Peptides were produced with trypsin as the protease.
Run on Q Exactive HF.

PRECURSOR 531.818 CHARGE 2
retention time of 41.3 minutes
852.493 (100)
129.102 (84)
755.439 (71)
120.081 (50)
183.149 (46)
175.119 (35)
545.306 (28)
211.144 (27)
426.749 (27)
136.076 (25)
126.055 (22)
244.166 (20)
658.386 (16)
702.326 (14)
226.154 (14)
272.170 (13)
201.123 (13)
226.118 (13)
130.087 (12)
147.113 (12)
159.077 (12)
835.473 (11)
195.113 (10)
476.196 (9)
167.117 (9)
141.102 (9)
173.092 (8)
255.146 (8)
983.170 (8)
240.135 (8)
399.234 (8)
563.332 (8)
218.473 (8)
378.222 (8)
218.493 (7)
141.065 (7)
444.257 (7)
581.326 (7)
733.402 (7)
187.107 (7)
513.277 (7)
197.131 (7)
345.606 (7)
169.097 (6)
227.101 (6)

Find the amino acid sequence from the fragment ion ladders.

The neutral mass of the precursor (m/z 531.818, 2+) is 1061.621 Da.

y series from the C-terminal end, starting value H2O + H+ (19.018):
y1 175.119: +156.101 = R
y2 272.170: +97.051 = P
y4 444.257: +172.087 = a gap (could be A + T, in either order)
y5 545.306: +101.049 = T
y6 658.386: +113.080 = L/I
y7 755.439: +97.053 = P
y8 852.493: +97.054 = P
Taking the last y ion from MH+ leaves 210.14 = a gap (could be L/I + P, in either order)

Putting the steps together: {210.14}PPLT{172.087}PR. This is not a full sequence. L is written for L/I.

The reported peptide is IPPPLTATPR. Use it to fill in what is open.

IP accounts for the 210.14 gap (calc. 210.137).
AT accounts for the 172.087 gap (calc. 172.085).
Its calculated mass is 1061.623 Da, and the precursor gives 1061.621.

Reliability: 0.99
Peaks accounted for:
y1: 175.119
y2: 272.170
y4: 444.257
y5: 545.306
y6: 658.386
y7: 755.439
y7(2+): 378.222
y8: 852.493
y8(2+): 426.749
b2: 211.144
y2-17: 255.146
y8-17: 835.473
a2: 183.149
int PP-28: 167.117
int TA: 173.092
int PP: 195.113
int PPLTAT: 581.326